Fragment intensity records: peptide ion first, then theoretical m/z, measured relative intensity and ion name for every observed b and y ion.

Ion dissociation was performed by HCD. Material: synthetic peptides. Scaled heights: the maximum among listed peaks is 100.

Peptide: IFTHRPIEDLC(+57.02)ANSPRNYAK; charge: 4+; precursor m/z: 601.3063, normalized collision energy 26
147.1128	8	y1
261.1598	12	b2
555.2905	4	b9++
583.2859	6	y15+++
590.7800	4	y10++
635.3196	8	y16+++
647.3221	6	y11++
681.0059	20	y17+++
704.8355	2	y12++
714.6885	100	y18+++
729.0251	2	b18+++
752.7042	4	b19+++
763.7113	37	y19+++
769.3568	2	y13++
874.4252	2	y15++

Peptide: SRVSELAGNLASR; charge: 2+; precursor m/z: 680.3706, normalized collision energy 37
175.1190	80	y1
244.1404	45	b2
262.1510	14	y2
333.1881	16	y3
336.6874	3	b6++
343.2088	8	b3
372.2060	11	b7++
400.7167	3	b8++
430.2408	9	b4
446.2722	11	y4
457.7382	9	b9++
514.2802	19	b10++
559.2834	42	b5
593.3148	2	b12++
617.3365	56	y6
636.8546	9	y12++
672.3675	45	b6
688.3737	88	y7
743.4046	22	b7
800.4261	33	b8
801.4577	88	y8
914.4690	92	b9
930.5003	33	y9
1017.5323	100	y10
1027.5531	23	b10
1098.5902	27	b11
1116.6007	84	y11
1185.6222	12	b12

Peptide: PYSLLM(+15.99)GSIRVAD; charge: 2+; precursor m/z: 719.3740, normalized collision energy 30
205.0819	5	y2
261.1234	78	b2
304.1503	3	y3
348.1554	92	b3
432.7158	4	y8++
460.2514	20	y4
461.2395	44	b4
489.2579	10	y9++
567.8024	28	b10++
573.3355	10	y5
574.3235	25	b5
617.3367	26	b11++
652.8552	18	b12++
660.3675	20	y6
670.8476	6	y12++
717.3890	95	y7
721.3589	8	b6
864.4244	96	y8
865.4124	28	b8
977.5084	73	y9
978.4965	27	b9
1090.5925	29	y10
1134.5975	2	b10
1177.6245	100	y11
1340.6879	26	y12